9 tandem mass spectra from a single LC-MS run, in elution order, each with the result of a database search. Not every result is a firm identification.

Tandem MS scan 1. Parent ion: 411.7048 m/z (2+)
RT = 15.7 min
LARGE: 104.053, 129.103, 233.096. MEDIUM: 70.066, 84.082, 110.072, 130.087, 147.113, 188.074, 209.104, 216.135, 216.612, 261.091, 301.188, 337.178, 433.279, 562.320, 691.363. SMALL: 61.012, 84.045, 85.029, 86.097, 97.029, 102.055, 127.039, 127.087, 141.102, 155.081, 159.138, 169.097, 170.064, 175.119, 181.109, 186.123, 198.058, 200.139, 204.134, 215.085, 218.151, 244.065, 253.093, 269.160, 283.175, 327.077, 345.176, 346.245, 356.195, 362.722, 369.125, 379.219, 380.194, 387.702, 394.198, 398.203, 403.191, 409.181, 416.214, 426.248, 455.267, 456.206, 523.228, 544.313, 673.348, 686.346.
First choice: MEESKAK (confidence 0.99)
Modified residues: none | Mass error: -0.3 ppm | Species: Mus musculus | Measured neutral mass: 821.395 Da
Explained peaks: 84.045 -> immonium E-H2O, 84.082 -> immonium K-NH3, 102.055 -> immonium E, 104.053 -> immonium M, 129.103 -> y1-H2O, 130.087 -> y1-NH3, 147.113 -> y1, 200.139 -> y2-H2O, 216.135 -> internal SK, 218.151 -> y2, 233.096 -> a2, 261.091 -> b2, 337.178 -> y6-H2O++, 345.176 -> internal ESK, 346.245 -> y3, 403.191 -> precursor-NH3++, 416.214 -> internal ESKA, 433.279 -> y4, 544.313 -> y5-H2O, 562.320 -> y5, 673.348 -> y6-H2O, 691.363 -> y6

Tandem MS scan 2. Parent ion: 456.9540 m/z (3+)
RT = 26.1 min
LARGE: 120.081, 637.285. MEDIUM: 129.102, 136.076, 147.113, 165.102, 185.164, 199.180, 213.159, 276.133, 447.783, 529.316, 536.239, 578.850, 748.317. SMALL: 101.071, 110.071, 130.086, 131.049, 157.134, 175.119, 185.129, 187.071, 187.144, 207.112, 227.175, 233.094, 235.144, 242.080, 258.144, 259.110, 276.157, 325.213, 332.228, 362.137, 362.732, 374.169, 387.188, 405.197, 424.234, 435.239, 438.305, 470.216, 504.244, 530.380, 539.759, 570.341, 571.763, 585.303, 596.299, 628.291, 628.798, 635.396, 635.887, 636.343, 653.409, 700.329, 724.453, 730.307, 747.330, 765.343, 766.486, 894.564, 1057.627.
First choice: VLVYGLGHKVKR (confidence 0.99)
Modified residues: none | Mass error: +0.0 ppm | Species: Mus musculus | Measured neutral mass: 1367.840 Da
Explained peaks: 110.071 -> immonium H, 136.076 -> immonium Y, 175.119 -> y1, 185.164 -> a2, 213.159 -> b2, 362.732 -> y6++, 447.783 -> y8++, 529.316 -> y9++, 530.380 -> y4, 570.341 -> y10-NH3++, 578.850 -> y10++, 635.396 -> y11++, 724.453 -> y6, 894.564 -> y8, 1057.627 -> y9

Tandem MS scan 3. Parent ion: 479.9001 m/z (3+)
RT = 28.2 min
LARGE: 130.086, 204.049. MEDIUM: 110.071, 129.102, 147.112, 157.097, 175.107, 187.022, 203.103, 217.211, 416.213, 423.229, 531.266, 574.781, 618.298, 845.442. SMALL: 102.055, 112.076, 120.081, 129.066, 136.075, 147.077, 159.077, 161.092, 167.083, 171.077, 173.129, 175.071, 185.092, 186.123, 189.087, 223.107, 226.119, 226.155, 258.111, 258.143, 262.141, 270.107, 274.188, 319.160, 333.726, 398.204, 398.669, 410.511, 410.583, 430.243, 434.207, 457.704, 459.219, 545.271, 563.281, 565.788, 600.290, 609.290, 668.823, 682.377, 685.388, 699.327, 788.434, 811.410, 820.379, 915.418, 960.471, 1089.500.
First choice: TTSSTDGPKFPGDK (confidence 0.99)
Modified residues: none | Mass error: +0.1 ppm | Species: Mus musculus | Measured neutral mass: 1436.678 Da
Explained peaks: 120.081 -> immonium F, 129.102 -> y1-H2O, 130.086 -> y1-NH3, 147.077 -> internal SS-CO, 147.112 -> y1, 161.092 -> internal TS-CO, 171.077 -> internal TS-H2O, 175.071 -> internal SS, 175.107 -> a2, 185.092 -> b2-H2O, 189.087 -> internal TS, 203.103 -> b2, 226.155 -> internal PK, 262.141 -> y2, 270.107 -> internal DGP, 319.160 -> y3, 398.204 -> y4-H2O, 416.213 -> y4, 423.229 -> y8++, 430.243 -> internal GPKF, 531.266 -> y10++, 545.271 -> y5-H2O, 563.281 -> y5, 574.781 -> y11++, 609.290 -> y12-H2O++, 618.298 -> y12++, 668.823 -> y13++, 788.434 -> y7, 845.442 -> y8, 960.471 -> y9

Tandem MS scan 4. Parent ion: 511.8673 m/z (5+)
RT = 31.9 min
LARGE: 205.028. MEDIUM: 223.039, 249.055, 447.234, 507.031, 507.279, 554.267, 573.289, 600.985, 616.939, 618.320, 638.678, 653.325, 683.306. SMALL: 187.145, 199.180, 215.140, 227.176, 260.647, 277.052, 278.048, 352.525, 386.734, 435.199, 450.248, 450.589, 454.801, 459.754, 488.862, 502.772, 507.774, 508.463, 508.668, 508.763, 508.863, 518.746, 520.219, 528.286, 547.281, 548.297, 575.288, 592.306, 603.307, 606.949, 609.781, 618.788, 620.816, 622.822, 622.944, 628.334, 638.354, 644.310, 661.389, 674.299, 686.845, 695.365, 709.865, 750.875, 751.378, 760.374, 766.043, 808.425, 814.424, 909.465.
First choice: DGRTSFRPVEVAGQHGGRSAETLK (confidence 0.90)
Modified residues: none | Mass error: +0.0 ppm | Species: Mus musculus | Measured neutral mass: 2554.300 Da
Explained peaks: 352.525 -> y10+++, 459.754 -> y9++, 488.862 -> y23^5, 508.463 -> precursor-NH3^5, 508.668 -> precursor-NH3^5 isotope, 508.763 -> b9++, 508.863 -> precursor-NH3^5 2nd isotope, 528.286 -> y10++, 573.289 -> b10++, 592.306 -> y11++, 620.816 -> y12++, 622.822 -> b11++, 686.845 -> b13++, 750.875 -> b14++, 751.378 -> b14++ isotope, 766.043 -> b22+++

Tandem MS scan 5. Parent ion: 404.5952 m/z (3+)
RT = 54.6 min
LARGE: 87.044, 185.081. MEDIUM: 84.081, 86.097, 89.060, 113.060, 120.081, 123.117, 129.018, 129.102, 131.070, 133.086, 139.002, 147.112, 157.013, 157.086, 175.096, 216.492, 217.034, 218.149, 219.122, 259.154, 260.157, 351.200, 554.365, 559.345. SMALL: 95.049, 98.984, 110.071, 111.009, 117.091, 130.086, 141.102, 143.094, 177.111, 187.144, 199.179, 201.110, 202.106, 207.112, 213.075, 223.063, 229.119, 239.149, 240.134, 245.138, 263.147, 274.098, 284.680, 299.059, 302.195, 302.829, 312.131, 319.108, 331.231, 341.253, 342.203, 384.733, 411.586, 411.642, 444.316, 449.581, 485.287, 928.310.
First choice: KVIVGGVDLLAK (confidence 0.90)
Modified residues: none | Mass error: -0.9 ppm | Species: Mus musculus | Measured neutral mass: 1210.764 Da
Explained peaks: 84.081 -> immonium K-NH3, 86.097 -> immonium L/I, 129.102 -> y1-H2O, 130.086 -> y1-NH3, 147.112 -> y1, 218.149 -> y2, 331.231 -> y3, 341.253 -> b3, 384.733 -> b8++, 444.316 -> y4, 554.365 -> b6, 559.345 -> y5

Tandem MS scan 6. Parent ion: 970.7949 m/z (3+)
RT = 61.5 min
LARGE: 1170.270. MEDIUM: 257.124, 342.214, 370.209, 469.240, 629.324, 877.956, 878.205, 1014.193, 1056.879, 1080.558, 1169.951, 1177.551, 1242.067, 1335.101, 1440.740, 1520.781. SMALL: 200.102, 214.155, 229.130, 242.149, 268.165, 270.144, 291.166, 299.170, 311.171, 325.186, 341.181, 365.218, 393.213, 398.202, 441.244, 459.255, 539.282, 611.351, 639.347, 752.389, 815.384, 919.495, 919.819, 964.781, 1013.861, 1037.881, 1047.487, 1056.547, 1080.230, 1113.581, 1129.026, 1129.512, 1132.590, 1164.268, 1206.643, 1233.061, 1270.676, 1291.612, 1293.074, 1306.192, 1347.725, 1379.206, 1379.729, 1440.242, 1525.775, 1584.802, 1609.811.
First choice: QLSVEPYSQEEAERAAGMGSYVQPQR (confidence 0.60)
Measured neutral mass: 2909.363 Da
Explained peaks: 214.155 -> a2, 242.149 -> b2, 311.171 -> b3-H2O, 539.282 -> b5-H2O, 815.384 -> b14-NH3++, 964.781 -> precursor-H2O+++, 1047.487 -> y19++, 1129.026 -> y20++, 1177.551 -> y21++, 1233.061 -> y22-H2O++, 1242.067 -> y22++, 1291.612 -> y23++, 1335.101 -> y24++

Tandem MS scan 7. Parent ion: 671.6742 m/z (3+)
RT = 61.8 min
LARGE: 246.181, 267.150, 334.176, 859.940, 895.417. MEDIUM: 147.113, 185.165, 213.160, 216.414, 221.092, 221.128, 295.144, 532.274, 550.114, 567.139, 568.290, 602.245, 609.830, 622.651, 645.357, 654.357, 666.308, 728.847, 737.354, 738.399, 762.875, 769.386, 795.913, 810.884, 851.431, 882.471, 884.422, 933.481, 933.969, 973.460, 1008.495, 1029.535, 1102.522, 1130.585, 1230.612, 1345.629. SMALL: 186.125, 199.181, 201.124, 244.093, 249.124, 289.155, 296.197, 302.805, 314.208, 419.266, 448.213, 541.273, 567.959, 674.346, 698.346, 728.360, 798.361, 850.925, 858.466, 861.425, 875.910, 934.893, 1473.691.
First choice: FFQDKELRSMIEQDVK (confidence 0.99)
Modified residues: none | Mass error: -1.5 ppm | Measured neutral mass: 2012.001 Da
Explained peaks: 147.113 -> y1, 246.181 -> y2, 267.150 -> a2, 295.144 -> b2, 609.830 -> y10++, 622.651 -> y15+++, 674.346 -> y11++, 738.399 -> y12++, 762.875 -> b12++, 795.913 -> y13++, 851.431 -> y14-NH3++, 859.940 -> y14++, 875.910 -> b14-NH3++, 884.422 -> b14++, 933.481 -> y15++
Apparently also in the isolation window: VITFIDLAGHEK/2 at m/z 671.87, with 213.160 -> b2, 314.208 -> b3, 541.273 -> y5, 654.357 -> y6, 769.386 -> y7, 882.471 -> y8, 1029.535 -> y9, 1130.585 -> y10

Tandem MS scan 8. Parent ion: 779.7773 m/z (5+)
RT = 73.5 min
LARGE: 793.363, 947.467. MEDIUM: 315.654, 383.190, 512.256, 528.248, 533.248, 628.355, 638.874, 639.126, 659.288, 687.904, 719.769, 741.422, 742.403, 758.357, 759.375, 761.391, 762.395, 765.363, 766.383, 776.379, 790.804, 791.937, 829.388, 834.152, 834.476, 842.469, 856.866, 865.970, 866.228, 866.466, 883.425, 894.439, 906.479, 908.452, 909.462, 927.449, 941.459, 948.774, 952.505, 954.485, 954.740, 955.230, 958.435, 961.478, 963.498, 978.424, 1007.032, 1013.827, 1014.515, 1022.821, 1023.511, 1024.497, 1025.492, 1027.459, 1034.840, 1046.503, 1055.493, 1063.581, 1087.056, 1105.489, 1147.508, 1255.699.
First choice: MARSSPYPTDVARVVNAPIFHVNSDDPEAVM(ox)YVCK (confidence 0.90)
Modified residues: oxidation on M31 | Mass error: -1.0 ppm | Species: Mus musculus | Measured neutral mass: 3893.850 Da
Explained peaks: 315.654 -> b6++, 512.256 -> y4, 528.248 -> y9++, 533.248 -> b5, 659.288 -> y5, 758.357 -> y6, 766.383 -> b14++, 776.379 -> precursor-NH3^5, 793.363 -> b7, 829.388 -> y7, 894.439 -> y8-CH4SO, 908.452 -> b17++, 947.467 -> b26+++, 958.435 -> y8, 1022.821 -> b28+++, 1034.840 -> y28+++, 1046.503 -> b29+++, 1055.493 -> y9, 1087.056 -> b20++

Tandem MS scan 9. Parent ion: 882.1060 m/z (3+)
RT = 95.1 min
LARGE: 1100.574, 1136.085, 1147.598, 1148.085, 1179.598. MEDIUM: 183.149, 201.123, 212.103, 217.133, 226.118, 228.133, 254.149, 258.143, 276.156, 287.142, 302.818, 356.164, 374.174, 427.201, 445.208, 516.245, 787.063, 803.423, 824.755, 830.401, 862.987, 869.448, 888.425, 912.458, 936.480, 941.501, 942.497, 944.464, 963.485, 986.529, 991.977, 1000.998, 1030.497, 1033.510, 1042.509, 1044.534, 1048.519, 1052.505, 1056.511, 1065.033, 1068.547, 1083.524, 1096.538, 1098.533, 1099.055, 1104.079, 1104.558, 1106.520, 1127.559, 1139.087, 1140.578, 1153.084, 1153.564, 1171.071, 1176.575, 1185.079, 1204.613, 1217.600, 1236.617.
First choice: (ac)-MISAAQLLDELM(ox)GRDRNLAPDEK (confidence 0.90)
Modified residues: acetylation on the N-terminus and oxidation on M12 | Mass error: -1.3 ppm | Species: Mus musculus | Measured neutral mass: 2643.296 Da
Explained peaks: 201.123 -> internal IS, 228.133 -> internal NL, 258.143 -> y2-H2O, 276.156 -> y2, 287.142 -> b2, 356.164 -> b3-H2O, 374.174 -> b3, 427.201 -> b4-H2O, 445.208 -> b4, 516.245 -> b5, 830.401 -> y14++, 912.458 -> y16-CH4SO++, 942.497 -> y8, 944.464 -> y16++, 1000.998 -> y17++, 1056.511 -> y18-NH3++, 1065.033 -> y18++, 1068.547 -> y19-CH4SO++, 1096.538 -> b10-H2O, 1100.574 -> y19++, 1127.559 -> b20++, 1136.085 -> y20++, 1171.071 -> y21-NH3++, 1176.575 -> b21-NH3++, 1179.598 -> y21++, 1185.079 -> b21++

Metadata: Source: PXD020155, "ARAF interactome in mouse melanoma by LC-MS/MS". This sample is of Mus musculus origin. Sample details: strain: NRAS-mutated mouse melanoma cells; material: cultured melanoma cells; medium: HAM F-12 with 10% fetal bovine serum; extract: anti-ARAF immunoprecipitation, on-bead tryptic digest. Proteolytic enzyme: trypsin. These are HCD spectra acquired on Q Exactive HF-X.